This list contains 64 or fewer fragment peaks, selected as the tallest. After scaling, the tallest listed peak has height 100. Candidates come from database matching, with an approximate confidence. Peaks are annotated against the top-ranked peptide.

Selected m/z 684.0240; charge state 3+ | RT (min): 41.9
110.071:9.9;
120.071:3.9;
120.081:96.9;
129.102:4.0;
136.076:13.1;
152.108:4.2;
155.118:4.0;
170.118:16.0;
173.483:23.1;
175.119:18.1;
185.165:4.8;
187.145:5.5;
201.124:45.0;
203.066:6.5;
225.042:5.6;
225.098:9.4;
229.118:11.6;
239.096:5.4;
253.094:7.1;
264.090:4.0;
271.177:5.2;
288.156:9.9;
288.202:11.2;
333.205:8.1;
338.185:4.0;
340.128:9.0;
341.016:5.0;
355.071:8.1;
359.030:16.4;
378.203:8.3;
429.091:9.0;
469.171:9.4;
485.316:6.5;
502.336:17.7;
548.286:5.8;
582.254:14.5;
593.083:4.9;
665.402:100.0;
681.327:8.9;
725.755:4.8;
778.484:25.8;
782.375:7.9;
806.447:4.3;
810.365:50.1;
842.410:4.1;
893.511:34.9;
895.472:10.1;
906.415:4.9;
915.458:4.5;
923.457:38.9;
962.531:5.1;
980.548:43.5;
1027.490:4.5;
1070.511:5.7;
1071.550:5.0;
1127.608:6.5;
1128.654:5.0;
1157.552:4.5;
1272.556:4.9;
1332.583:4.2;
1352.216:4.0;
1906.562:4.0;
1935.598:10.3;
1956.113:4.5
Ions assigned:
y1 +R: 175.119
y2 +I: 288.202
y3 +K[+86.0368]: 502.336
y4 +Y: 665.402
y4^2: 333.205
y5 +I: 778.484
y6 +D: 893.511
y7 +S: 980.548
y8 +F: 1127.608
b2 +DL: 229.118
b6: 681.327
b7 +E: 810.365
b8 +L: 923.457
b9 +F: 1070.511
b10 +S: 1157.552
b11 +D: 1272.556
y2-17: 271.177
y3-17: 485.316
y7-18: 962.531
b5-18: 548.286
a2: 201.124
a7: 782.375
internal-SD: 203.066
internal-SH: 225.098
internal-HD: 253.094
internal-ISH: 338.185
internal-SHD: 340.128
internal-YK[+86.0368]: 378.203
internal-SHDE: 469.171
immonium H: 110.071
immonium F: 120.081
immonium Y: 136.076
Candidates, best first:
1) DLISHDELFSDIYK[+86.0368]IR [0.90]
Monoisotopic mass: 2049.0419 Da; Precursor mass error: +4.0 ppm; Explained intensity: 74%; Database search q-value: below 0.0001; From protein: Translationally-controlled tumor protein (Tpt1, P63028); Location: 6-21; Stretches of unproven order: D1-L2, I3-D6

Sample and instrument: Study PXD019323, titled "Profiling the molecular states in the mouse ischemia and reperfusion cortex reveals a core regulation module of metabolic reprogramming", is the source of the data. Sample from Mus musculus. The study examines how lactate accumulating during the ischemia stage of ischemic stroke affects brain injury through protein lysine lactylation. Label-free proteome and lactylproteome profiling compared mouse ischemic cortex from sham mice, mice after 6 h ischemia, and mice after 1.5 h ischemia plus 24 h reperfusion, with three replicates per group. The peptides result from digestion with trypsin. The spectra come from Q Exactive Plus, and fragmentation was by HCD.